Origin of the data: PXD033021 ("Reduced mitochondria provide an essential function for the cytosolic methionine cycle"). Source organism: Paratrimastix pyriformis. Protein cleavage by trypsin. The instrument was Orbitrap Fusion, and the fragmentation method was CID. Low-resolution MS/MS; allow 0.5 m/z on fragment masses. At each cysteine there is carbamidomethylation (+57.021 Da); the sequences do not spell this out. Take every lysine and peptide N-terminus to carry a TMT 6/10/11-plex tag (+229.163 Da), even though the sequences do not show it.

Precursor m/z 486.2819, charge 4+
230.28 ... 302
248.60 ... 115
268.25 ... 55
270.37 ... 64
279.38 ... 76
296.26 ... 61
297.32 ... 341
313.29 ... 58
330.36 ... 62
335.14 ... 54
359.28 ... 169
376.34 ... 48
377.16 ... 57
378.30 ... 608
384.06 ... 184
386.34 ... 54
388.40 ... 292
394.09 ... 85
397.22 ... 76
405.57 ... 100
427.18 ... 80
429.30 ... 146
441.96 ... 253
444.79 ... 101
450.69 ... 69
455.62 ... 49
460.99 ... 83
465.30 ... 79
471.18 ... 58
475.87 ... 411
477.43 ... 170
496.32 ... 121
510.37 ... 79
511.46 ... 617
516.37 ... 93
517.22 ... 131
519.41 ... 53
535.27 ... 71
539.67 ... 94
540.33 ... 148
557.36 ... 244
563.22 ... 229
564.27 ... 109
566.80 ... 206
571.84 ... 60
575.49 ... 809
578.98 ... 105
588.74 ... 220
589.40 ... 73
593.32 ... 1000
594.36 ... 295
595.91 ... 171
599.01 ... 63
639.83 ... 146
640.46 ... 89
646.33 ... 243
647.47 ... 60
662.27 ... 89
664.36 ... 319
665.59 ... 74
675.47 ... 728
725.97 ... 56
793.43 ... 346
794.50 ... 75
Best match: FWTEQAKPHLAR (confidence 99%)
Modifications: only the fixed ones | Chemical formula: C85[13C]8H142N22[15N]2O21 | Intensity explained: 54% | Protein match: Uncharacterized protein (PAPYR_289, A0ABQ8UVY1) | Residues: 772-783 | Order taken from the database: L10-R12
Explained peaks: 248.60 [y4++], 297.32 [y5++], 359.28 [y3], 377.16 [b1], 475.87 [y6++], 496.32 [y4], 511.46 [y7++], 535.27 [a2], 563.22 [b2], 564.27 [b2 M+1], 575.49 [y8++], 593.32 [y5], 594.36 [y5 M+1], 639.83 [y9++], 646.33 [b3-H2O], 647.47 [b3-H2O M+1], 664.36 [b3], 675.47 [b7++], 793.43 [b4], 794.50 [b4 M+1]